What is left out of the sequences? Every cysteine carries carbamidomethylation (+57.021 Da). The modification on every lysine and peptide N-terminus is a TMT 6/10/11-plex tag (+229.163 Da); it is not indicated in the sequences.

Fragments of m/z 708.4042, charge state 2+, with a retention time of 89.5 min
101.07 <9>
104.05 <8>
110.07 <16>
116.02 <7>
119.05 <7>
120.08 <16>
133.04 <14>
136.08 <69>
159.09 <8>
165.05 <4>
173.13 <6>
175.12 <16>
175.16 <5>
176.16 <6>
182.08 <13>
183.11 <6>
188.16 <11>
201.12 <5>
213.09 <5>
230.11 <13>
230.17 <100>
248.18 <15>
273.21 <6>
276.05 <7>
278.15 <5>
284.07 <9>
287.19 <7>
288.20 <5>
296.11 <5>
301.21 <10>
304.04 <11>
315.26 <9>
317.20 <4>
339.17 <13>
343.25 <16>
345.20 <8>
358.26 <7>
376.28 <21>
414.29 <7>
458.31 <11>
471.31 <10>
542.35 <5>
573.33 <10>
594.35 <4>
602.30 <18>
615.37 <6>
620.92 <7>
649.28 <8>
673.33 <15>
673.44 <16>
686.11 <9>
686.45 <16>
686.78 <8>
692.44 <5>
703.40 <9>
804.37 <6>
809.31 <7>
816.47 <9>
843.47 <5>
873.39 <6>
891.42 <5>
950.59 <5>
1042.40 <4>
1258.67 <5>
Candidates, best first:
1) GLTNIN[Deamidated]DGLLR, likely
Observed mass: 1414.794 Da
Annotation: y1 at 175.12, tag ion at 230.17, b1 at 287.19, y2 at 288.20, y4 at 458.31, y5 at 573.33, b4 at 615.37, b6 at 843.47

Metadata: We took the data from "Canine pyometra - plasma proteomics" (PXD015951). Organism of origin: Canis lupus familiaris. Experimental condition: material: blood plasma. The proteins were cleaved with trypsin. Acquisition instrument: Q Exactive Plus.